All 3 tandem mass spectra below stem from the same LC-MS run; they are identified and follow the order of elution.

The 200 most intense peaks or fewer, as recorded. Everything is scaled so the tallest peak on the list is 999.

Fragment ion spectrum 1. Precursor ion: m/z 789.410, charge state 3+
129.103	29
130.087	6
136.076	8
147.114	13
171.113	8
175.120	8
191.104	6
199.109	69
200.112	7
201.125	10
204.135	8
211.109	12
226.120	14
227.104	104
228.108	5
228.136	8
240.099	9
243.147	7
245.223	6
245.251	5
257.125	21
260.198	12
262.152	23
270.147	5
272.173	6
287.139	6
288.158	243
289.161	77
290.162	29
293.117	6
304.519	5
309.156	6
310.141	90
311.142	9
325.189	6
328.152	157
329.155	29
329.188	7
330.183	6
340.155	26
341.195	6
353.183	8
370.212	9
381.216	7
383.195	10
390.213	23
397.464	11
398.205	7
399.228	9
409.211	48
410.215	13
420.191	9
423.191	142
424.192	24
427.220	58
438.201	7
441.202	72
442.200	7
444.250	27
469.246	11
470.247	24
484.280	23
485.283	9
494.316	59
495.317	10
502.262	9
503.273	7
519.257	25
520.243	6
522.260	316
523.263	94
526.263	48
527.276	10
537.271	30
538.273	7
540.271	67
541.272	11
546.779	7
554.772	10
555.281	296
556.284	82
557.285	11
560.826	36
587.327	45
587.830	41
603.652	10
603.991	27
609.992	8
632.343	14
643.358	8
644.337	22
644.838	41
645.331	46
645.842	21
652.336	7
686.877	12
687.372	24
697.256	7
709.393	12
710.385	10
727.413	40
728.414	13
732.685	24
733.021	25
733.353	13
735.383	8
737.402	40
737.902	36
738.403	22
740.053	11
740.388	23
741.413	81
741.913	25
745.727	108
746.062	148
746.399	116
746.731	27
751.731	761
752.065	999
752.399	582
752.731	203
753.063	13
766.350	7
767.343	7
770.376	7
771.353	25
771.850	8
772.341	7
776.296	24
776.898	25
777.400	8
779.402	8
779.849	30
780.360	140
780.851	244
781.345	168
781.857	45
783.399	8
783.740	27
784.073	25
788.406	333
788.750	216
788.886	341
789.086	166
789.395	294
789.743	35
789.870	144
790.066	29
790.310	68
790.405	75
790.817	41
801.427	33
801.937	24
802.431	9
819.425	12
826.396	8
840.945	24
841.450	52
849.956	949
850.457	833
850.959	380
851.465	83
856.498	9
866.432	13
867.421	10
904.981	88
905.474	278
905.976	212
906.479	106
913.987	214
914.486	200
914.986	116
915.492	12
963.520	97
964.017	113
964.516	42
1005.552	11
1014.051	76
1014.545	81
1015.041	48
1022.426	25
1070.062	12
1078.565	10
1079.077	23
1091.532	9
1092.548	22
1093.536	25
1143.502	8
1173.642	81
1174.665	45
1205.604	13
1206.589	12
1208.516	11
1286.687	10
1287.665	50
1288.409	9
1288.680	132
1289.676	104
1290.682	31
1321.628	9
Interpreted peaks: 147.11 is y1 +K | 260.20 is y2 +I | 494.32 is y4 +PH | 1005.55 is y9 | 1173.64 is y11 +PA | 587.33 is y11(2+) | 686.88 is y13(2+) +AQ | 737.40 is y14(2+) +T | 801.43 is y16(2+) +GA | 849.96 is y17(2+) +P | 913.99 is y18(2+) +Q | 963.52 is y19(2+) +V | 1014.05 is y20(2+) +T | 1078.57 is y21(2+) +E | 751.73 is y22(3+) +P | 211.11 is b2 +[+42.0106]-AP | 340.16 is b3 +E | 441.20 is b4 +T | 540.27 is b5 +V | 129.10 is y1-H2O | 130.09 is y1-NH3 | 840.95 is y17-H2O(2+) | 841.45 is y17-NH3(2+) | 904.98 is y18-H2O(2+) | 905.47 is y18-NH3(2+) | 1070.06 is y21-NH3(2+) | 423.19 is b4-H2O | 522.26 is b5-H2O | 783.74 is precursor-NH3(3+) | 199.11 is int(PE-CO) | 201.13 is int(TV) | 226.12 is int(QP) | 227.10 is int(PE) | 228.14 is int(VQ) | 310.14 is int(PET-H2O) | 325.19 is int(VQP) | 328.15 is int(PET) | 398.21 is int(TAQP) | 427.22 is int(PETV) | 526.26 is int(PGATAQ) | 555.28 is int(PETVQ) | 652.34 is int(PETVQP) | 200.11 is int(PE-CO)+i | 228.11 is int(PE)+i | 311.14 is int(PET-H2O)+i | 329.16 is int(PET)+i | 424.19 is b4-H2O+i | 495.32 is y4+i | 523.26 is b5-H2O+i | 541.27 is b5+i | 556.28 is int(PETVQ)+i | 557.29 is int(PETVQ)+2i | 587.83 is y11(2+)+i | 737.90 is y14(2+)+i | 738.40 is y14(2+)+2i | 752.07 is y22(3+)+i | 752.40 is y22(3+)+2i | 752.73 is y22(3+)+3i | 784.07 is precursor-NH3(3+)+i | 850.46 is y17(2+)+i | 850.96 is y17(2+)+2i | 851.47 is y17(2+)+3i | 905.98 is y18-NH3(2+)+i | 906.48 is y18-NH3(2+)+2i | 914.49 is y18(2+)+i | 914.99 is y18(2+)+2i | 915.49 is y18(2+)+3i | 964.02 is y19(2+)+i | 964.52 is y19(2+)+2i | 1014.55 is y20(2+)+i | 1015.04 is y20(2+)+2i
Candidates:
1. [+42.0106]-APETVQPGATAQPASSHSLPHIK (0.99)
Calculated mass: 2365.2026 Da; Organism: Homo sapiens; Residues the ladder does not order: G8-A9, A11-Q12, P13-A14, S15-L19, P20-H21

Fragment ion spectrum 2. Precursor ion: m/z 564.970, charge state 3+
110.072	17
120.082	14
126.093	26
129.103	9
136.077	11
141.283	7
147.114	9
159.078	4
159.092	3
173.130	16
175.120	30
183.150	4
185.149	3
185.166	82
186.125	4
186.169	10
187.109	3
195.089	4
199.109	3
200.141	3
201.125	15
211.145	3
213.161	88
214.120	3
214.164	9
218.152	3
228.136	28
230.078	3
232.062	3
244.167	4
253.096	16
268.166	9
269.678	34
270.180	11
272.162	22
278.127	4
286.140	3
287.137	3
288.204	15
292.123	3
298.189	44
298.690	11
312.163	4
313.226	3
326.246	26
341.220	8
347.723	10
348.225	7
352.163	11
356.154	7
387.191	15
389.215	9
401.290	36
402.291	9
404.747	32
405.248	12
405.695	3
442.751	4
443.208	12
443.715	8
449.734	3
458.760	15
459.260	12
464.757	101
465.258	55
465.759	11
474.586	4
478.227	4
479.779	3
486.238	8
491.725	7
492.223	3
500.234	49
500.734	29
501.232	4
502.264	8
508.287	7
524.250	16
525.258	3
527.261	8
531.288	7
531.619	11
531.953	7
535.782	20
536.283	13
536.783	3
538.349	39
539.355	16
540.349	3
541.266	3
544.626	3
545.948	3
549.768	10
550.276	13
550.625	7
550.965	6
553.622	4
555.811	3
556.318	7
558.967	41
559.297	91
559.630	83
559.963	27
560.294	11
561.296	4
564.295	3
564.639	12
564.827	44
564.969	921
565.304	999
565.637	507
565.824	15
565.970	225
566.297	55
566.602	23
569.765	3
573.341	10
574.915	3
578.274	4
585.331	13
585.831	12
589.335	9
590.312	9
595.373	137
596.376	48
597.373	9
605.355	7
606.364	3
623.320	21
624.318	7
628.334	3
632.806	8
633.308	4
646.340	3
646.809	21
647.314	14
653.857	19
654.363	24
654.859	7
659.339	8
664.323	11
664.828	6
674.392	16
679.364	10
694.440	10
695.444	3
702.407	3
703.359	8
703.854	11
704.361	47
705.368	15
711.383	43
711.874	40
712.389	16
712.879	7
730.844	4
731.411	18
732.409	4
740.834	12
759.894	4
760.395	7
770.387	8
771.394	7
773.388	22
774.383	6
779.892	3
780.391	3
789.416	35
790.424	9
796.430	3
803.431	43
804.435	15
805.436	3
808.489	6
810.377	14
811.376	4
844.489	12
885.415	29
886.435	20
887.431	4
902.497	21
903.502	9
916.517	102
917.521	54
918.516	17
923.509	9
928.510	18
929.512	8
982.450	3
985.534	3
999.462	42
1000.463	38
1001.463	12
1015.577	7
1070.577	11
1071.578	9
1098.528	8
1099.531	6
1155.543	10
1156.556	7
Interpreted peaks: 175.12 is y1 +R | 288.20 is y2 +I | 401.29 is y3 +L | 538.35 is y4 +H | 269.68 is y4(2+) | 595.37 is y5 +G | 298.19 is y5(2+) | 694.44 is y6 +V | 347.72 is y6(2+) | 808.49 is y7 +N | 404.75 is y7(2+) | 923.51 is y8 +D | 1070.58 is y9 +F | 585.33 is y10(2+) +V | 653.86 is y11(2+) +H | 711.38 is y12(2+) +D | 474.59 is y12(3+) | 272.16 is b2 +[+42.0106]-TK | 387.19 is b3 +D | 524.25 is b4 +H | 623.32 is b5 +V | 312.16 is b5(2+) | 770.39 is b6 +F | 885.42 is b7 +D | 443.21 is b7(2+) | 999.46 is b8 +N | 500.23 is b8(2+) | 1098.53 is b9 +V | 549.77 is b9(2+) | 1155.54 is b10 +G | 578.27 is b10(2+) | 646.81 is b11(2+) +H | 703.36 is b12(2+) +L | 759.89 is b13(2+) +I | 491.73 is b8-NH3(2+) | 569.77 is b10-NH3(2+) | 244.17 is a2 | 558.97 is precursor-H2O(3+) | 559.30 is precursor-NH3(3+) | 564.97 is precursor(3+) | 186.13 is int(NV-CO) | 195.09 is int(GH) | 214.12 is int(NV) | 230.08 is int(DN) | 253.10 is int(DH) | 352.16 is int(DHV) | 110.07 is imm. H | 120.08 is imm. F | 270.18 is y4(2+)+i | 298.69 is y5(2+)+i | 348.23 is y6(2+)+i | 402.29 is y3+i | 405.25 is y7(2+)+i | 492.22 is b8-NH3(2+)+i | 500.73 is b8(2+)+i | 501.23 is b8(2+)+2i | 525.26 is b4+i | 539.36 is y4+i | 559.63 is precursor-NH3(3+)+i | 559.96 is precursor-NH3(3+)+2i | 560.29 is precursor-NH3(3+)+3i | 565.30 is precursor(3+)+i | 565.64 is precursor(3+)+2i | 565.97 is precursor(3+)+3i | 585.83 is y10(2+)+i | 596.38 is y5+i | 624.32 is b5+i | 647.31 is b11(2+)+i | 654.36 is y11(2+)+i | 654.86 is y11(2+)+2i | 695.44 is y6+i | 703.85 is b12(2+)+i | 760.40 is b13(2+)+i | 771.39 is b6+i | 1000.46 is b8+i | 1001.46 is b8+2i | 1071.58 is y9+i | 1099.53 is b9+i | 1156.56 is b10+i
Candidates:
1. [+42.0106]-TKDHVFDNVGHLIR (0.99)
Calculated mass: 1691.8744 Da; Organism: Homo sapiens; Residues the ladder does not order: T1-K2

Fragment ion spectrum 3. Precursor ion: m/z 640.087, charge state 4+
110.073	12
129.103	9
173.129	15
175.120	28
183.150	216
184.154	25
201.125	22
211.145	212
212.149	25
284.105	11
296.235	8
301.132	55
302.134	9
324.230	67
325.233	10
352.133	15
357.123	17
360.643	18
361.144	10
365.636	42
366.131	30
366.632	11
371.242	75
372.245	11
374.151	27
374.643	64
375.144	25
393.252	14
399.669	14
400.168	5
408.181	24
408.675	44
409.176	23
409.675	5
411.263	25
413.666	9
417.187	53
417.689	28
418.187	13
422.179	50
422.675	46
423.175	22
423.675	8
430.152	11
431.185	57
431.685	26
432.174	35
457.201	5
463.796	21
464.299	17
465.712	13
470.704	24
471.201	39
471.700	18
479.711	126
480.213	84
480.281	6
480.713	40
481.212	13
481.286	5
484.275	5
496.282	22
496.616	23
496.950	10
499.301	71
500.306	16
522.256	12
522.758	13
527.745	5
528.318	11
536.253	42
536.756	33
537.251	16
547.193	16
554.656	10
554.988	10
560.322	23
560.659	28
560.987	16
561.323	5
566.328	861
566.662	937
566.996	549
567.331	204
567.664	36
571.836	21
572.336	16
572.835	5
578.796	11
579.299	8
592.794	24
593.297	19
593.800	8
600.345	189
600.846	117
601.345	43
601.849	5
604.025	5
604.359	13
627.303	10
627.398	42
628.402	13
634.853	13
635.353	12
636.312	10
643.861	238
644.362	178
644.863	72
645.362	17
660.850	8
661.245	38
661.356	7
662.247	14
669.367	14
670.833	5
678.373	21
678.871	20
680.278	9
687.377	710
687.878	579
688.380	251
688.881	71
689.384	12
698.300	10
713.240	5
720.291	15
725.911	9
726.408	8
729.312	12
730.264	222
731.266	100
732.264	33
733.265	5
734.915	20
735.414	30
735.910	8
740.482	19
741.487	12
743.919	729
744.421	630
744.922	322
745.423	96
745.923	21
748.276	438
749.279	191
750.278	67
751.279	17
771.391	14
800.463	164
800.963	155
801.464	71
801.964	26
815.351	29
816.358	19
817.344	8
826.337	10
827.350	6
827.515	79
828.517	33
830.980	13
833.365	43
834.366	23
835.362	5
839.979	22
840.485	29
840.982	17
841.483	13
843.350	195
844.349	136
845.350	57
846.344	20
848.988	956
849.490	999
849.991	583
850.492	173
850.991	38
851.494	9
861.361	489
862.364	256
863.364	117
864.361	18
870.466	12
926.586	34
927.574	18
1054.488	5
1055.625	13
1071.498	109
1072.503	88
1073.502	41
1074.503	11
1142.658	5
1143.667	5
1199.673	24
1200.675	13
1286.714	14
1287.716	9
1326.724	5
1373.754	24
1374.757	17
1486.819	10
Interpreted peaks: 175.12 is y1 +R | 371.24 is y3 +PV | 499.30 is y4 +Q | 627.40 is y5 +K | 740.48 is y6 +L | 827.52 is y7 +S | 926.59 is y8 +V | 463.80 is y8(2+) | 1055.63 is y9 +E | 528.32 is y9(2+) | 1142.66 is y10 +S | 571.84 is y10(2+) | 1199.67 is y11 +G | 600.35 is y11(2+) | 1286.71 is y12 +S | 643.86 is y12(2+) | 1373.75 is y13 +S | 687.38 is y13(2+) | 1486.82 is y14 +I | 743.92 is y14(2+) | 496.28 is y14(3+) | 800.46 is y15(2+) +I | 848.99 is y16(2+) +P | 566.33 is y16(3+) | 604.03 is y17(3+) +L | 301.13 is b2 +YH | 432.17 is b3 +M | 661.25 is b5 +DN | 748.28 is b6 +S | 374.64 is b6(2+) | 861.36 is b7 +L | 431.19 is b7(2+) | 479.71 is b8(2+) +P | 1071.50 is b9 +I | 536.25 is b9(2+) | 592.79 is b10(2+) +I | 636.31 is b11(2+) +S | 634.85 is y12-H2O(2+) | 678.37 is y13-H2O(2+) | 734.92 is y14-H2O(2+) | 839.98 is y16-H2O(2+) | 730.26 is b6-H2O | 365.64 is b6-H2O(2+) | 366.13 is b6-NH3(2+) | 843.35 is b7-H2O | 422.18 is b7-H2O(2+) | 422.68 is b7-NH3(2+) | 470.70 is b8-H2O(2+) | 471.20 is b8-NH3(2+) | 527.75 is b9-NH3(2+) | 627.30 is b11-H2O(2+) | 833.37 is a7 | 173.13 is int(SL-CO) | 183.15 is int(LP-CO) | 201.13 is int(SL) | 211.15 is int(LP) | 324.23 is int(LPI) | 411.26 is int(SLPI) | 110.07 is imm. H | 184.15 is int(LP-CO)+i | 212.15 is int(LP)+i | 302.13 is b2+i | 325.23 is int(LPI)+i | 366.63 is b6-NH3(2+)+i | 372.25 is y3+i | 375.14 is b6(2+)+i | 423.18 is b7-NH3(2+)+i | 423.68 is b7-NH3(2+)+2i | 431.69 is b7(2+)+i | 464.30 is y8(2+)+i | 471.70 is b8-NH3(2+)+i | 480.21 is b8(2+)+i | 480.71 is b8(2+)+2i | 481.21 is b8(2+)+3i | 496.62 is y14(3+)+i | 496.95 is y14(3+)+2i | 500.31 is y4+i | 536.76 is b9(2+)+i | 566.66 is y16(3+)+i | 567.00 is y16(3+)+2i | 567.33 is y16(3+)+3i | 572.34 is y10(2+)+i | 572.84 is y10(2+)+2i | 593.30 is b10(2+)+i | 593.80 is b10(2+)+2i | 600.85 is y11(2+)+i | 601.35 is y11(2+)+2i | 601.85 is y11(2+)+3i | 628.40 is y5+i | 635.35 is y12-H2O(2+)+i | 644.36 is y12(2+)+i | 644.86 is y12(2+)+2i | 645.36 is y12(2+)+3i | 662.25 is b5+i | 678.87 is y13-H2O(2+)+i | 687.88 is y13(2+)+i | 688.38 is y13(2+)+2i | 688.88 is y13(2+)+3i | 731.27 is b6-H2O+i | 732.26 is b6-H2O+2i | 733.27 is b6-H2O+3i | 735.41 is y14-H2O(2+)+i | 735.91 is y14-H2O(2+)+2i | 741.49 is y6+i | 744.42 is y14(2+)+i | 744.92 is y14(2+)+2i | 745.42 is y14(2+)+3i | 749.28 is b6+i | 750.28 is b6+2i | 751.28 is b6+3i | 800.96 is y15(2+)+i | 801.46 is y15(2+)+2i | 801.96 is y15(2+)+3i | 828.52 is y7+i | 834.37 is a7+i | 835.36 is a7+2i | 840.49 is y16-H2O(2+)+i | 840.98 is y16-H2O(2+)+2i | 841.48 is y16-H2O(2+)+3i | 844.35 is b7-H2O+i | 845.35 is b7-H2O+2i | 849.49 is y16(2+)+i | 849.99 is y16(2+)+2i | 850.49 is y16(2+)+3i | 862.36 is b7+i | 863.36 is b7+2i | 864.36 is b7+3i | 1072.50 is b9+i | 1073.50 is b9+2i | 1074.50 is b9+3i | 1143.67 is y10+i | 1200.68 is y11+i | 1287.72 is y12+i | 1374.76 is y13+i
Candidates:
1. YHMDNSLPIISSGSEVSLKQPVR (0.99)
Calculated mass: 2556.3006 Da; Organism: Homo sapiens; Residues the ladder does not order: Y1-H2, D4-N5, P21-V22

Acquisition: This one is from Homo sapiens. Proteolytic enzyme: trypsin. Which fragmentation method? HCD.